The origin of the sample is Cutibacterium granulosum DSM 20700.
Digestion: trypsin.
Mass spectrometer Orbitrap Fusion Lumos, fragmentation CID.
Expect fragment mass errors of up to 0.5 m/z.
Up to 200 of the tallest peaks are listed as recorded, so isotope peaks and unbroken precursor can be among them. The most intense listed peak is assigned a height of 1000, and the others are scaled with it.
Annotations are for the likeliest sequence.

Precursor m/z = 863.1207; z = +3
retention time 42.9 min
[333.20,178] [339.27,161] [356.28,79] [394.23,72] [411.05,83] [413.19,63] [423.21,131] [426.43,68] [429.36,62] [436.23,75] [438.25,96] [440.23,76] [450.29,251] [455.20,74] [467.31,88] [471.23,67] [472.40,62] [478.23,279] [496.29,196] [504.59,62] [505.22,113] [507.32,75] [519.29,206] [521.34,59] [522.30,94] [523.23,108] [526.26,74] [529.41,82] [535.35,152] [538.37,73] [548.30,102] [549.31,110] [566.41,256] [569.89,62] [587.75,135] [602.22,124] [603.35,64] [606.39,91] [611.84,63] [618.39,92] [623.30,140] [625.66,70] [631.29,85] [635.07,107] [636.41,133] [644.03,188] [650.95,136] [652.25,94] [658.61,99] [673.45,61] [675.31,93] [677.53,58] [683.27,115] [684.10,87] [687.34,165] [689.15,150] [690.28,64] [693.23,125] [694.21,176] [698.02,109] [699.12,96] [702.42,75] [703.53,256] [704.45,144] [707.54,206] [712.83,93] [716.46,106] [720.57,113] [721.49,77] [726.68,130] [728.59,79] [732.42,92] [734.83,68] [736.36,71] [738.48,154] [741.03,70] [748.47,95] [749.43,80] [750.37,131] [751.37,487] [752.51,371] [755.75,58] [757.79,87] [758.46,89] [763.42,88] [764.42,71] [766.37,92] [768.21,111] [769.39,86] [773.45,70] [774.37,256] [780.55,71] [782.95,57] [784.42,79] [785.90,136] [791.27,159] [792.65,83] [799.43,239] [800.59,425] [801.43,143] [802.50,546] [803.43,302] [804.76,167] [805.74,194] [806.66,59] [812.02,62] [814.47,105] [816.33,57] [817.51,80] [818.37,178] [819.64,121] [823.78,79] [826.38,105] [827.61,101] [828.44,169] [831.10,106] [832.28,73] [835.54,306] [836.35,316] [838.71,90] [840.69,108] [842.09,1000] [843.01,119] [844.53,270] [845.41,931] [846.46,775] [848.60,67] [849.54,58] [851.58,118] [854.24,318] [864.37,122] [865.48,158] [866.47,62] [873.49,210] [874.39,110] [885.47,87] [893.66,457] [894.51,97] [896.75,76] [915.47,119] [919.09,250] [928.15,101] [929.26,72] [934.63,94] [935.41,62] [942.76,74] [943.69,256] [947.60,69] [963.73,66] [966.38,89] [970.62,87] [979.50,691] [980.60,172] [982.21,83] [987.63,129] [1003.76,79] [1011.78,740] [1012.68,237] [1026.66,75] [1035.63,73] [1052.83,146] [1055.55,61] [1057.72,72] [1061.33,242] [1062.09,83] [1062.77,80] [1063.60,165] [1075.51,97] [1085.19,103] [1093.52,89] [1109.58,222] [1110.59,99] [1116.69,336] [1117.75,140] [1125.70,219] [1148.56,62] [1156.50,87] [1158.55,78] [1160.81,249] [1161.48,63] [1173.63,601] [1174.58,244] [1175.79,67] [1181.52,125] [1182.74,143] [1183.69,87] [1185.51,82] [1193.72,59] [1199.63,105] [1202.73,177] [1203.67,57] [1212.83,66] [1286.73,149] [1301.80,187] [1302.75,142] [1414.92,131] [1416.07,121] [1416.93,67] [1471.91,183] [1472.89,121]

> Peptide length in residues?
26 residues long.

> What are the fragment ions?
339.27 is b4+ | 450.29 is b5-NH3+ | 467.31 is b5+ | 522.30 is y4+ | 549.31 is b6-NH3+ | 566.41 is b6+ | 606.39 is y5-NH3+ | 623.30 is y5+ | 703.53 is b7+ | 704.45 is b7+ isotope | 751.37 is y7+ | 802.50 is b8+ | 803.43 is b8+ isotope | 873.49 is b9+ | 874.39 is b9+ isotope | 893.66 is y18++ | 919.09 is b19++ | 947.60 is b20++ | 979.50 is y9+ | 980.60 is y9+ isotope | 987.63 is b10+ | 1011.78 is y20++ | 1061.33 is y21++ | 1116.69 is y10+ | 1117.75 is y10+ isotope | 1160.81 is y23++ | 1173.63 is y11+ | 1174.58 is y11+ isotope | 1202.73 is b13+ | 1203.67 is b13+ isotope | 1286.73 is y12+ | 1301.80 is b14+ | 1302.75 is b14+ isotope | 1414.92 is b15+ | 1416.07 is b15+ isotope | 1471.91 is b16+ | 1472.89 is b16+ isotope

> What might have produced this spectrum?
GPIAQVHVANSGAVLGHDLGATTM(ox)VR (confidence 0.99)